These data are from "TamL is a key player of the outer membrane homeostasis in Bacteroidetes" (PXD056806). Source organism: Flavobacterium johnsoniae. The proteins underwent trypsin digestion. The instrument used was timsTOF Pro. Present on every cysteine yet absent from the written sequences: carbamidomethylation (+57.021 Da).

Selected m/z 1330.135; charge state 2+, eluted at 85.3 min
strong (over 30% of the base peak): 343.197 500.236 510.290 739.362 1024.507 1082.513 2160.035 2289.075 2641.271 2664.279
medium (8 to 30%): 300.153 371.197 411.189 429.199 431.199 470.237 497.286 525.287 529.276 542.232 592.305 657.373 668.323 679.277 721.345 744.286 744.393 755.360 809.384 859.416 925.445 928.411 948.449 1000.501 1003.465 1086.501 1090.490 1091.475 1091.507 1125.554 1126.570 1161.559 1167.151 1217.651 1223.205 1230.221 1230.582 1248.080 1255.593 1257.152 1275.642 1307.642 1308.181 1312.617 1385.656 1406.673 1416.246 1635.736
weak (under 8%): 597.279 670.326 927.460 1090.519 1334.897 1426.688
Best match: AEGLEPAAWVTEMLASGSDSFYTVK
Estimated probability: 99%
Other contenders: none in contention
Modified residues: none
Chemical formula: C119H179N27O40S
Calculated mass: 2658.2523 Da
Backbone bonds with an ion: 16 of 24
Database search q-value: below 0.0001
Protein match: 3-hydroxyacyl-CoA dehydrogenase (SAMN05444388_102309, A0A1M5IZE1)
Position in protein: 418-442
Taxon: Flavobacterium johnsoniae
Precursor neutral mass: 2658.255 Da
Residues the ladder does not order: A1-L4, E12-M13, G17-S18, Y22-K25
What each peak is: 300.153 -> internal EGL | 343.197 -> a4 | 371.197 -> b4 | 429.199 -> internal EGLE | 500.236 -> b5 | 510.290 -> y4 | 597.279 -> b6 | 657.373 -> y5 | 668.323 -> b7 | 721.345 -> b8-H2O | 739.362 -> b8 | 744.393 -> y6 | 809.384 -> y15-H2O++ | 859.416 -> y7 | 925.445 -> b9 | 1003.465 -> y9 | 1024.507 -> b10 | 1090.519 -> y10 | 1125.554 -> b11 | 1161.559 -> y11 | 1385.656 -> b13 | 1635.736 -> y15 | 2160.035 -> y20 | 2289.075 -> y21